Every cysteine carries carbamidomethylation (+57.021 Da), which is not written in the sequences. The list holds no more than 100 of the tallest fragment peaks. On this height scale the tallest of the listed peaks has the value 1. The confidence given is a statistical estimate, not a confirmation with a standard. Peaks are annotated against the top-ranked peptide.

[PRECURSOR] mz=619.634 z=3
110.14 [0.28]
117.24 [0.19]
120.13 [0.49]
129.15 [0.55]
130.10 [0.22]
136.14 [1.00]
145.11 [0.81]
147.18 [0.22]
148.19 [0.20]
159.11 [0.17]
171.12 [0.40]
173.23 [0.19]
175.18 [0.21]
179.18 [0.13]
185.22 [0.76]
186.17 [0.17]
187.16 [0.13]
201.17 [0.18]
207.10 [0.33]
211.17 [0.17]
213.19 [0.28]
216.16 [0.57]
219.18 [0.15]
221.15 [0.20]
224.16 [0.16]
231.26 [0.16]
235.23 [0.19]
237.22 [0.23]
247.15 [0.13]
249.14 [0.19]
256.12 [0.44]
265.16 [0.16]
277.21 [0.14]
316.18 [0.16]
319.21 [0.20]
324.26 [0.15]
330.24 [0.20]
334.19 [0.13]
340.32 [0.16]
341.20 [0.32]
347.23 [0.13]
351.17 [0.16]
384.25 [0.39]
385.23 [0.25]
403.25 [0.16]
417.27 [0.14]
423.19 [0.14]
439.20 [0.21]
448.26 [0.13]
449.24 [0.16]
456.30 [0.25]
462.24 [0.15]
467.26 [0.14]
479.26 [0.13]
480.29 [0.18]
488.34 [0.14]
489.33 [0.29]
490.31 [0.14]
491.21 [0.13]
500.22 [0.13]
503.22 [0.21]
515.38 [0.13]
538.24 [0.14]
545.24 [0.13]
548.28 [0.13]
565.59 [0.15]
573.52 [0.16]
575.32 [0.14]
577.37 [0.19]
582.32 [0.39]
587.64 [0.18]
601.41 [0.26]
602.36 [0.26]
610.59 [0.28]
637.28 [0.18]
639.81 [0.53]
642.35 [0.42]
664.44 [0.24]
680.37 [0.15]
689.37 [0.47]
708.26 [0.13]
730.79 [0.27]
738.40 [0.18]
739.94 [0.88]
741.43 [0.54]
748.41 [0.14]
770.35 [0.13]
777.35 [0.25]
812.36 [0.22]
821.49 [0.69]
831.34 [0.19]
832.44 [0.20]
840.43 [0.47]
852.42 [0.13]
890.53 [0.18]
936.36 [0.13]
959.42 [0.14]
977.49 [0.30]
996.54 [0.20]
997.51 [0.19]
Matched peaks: 147.18 y1 +K, 341.20 y3 +GH, 171.12 y3(2+), 456.30 y4 +D, 642.35 y6 +SV, 741.43 y7 +V, 840.43 y8 +V, 977.49 y9 +H, 489.33 y9(2+), 582.32 y10(2+) +W, 639.81 y11(2+) +D, 689.37 y12(2+) +V, 739.94 y13(2+) +T, 821.49 y14(2+) +Y, 145.11 b2 +SG, 216.16 b3 +A, 129.15 y1-H2O, 439.20 y4-NH3, 538.24 y5-NH3, 462.24 b5-H2O, 480.29 b5 or y9-H2O(2+), 110.14 Imm-H, 136.14 Imm-Y, 159.11 Imm-W
Proposed peptides:
- SGAYTVDWHVVSVDGHK, probability 0.99
Molecular formula: C83H121N23O26
Calculated mass: 1855.8853 Da
Bonds covered: 13 of 16
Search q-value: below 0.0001
Neutral mass: 1855.880 Da

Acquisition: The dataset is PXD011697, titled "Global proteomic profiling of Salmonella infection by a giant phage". The study asks whether mass spectrometry can characterise the proteome of the giant Salmonella phage SPN3US during liquid infection of Salmonella Typhimurium. Cultures were infected with phage or mock-infected with buffer and sampled at several time points after infection. Whole-cell proteins were separated by SDS-PAGE and each lane was cut into slices for LC-MS/MS. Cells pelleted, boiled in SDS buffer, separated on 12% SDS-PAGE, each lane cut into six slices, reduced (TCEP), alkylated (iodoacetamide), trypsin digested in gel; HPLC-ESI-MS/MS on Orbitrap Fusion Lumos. Recorded for this sample: organism: Salmonella enterica serovar Typhimurium; material: cells; medium: M9CA medium with glucose. The peptides come from proteins digested with trypsin. Instrument: Orbitrap Fusion Lumos. The fragment scans are low resolution (about ±0.5 m/z).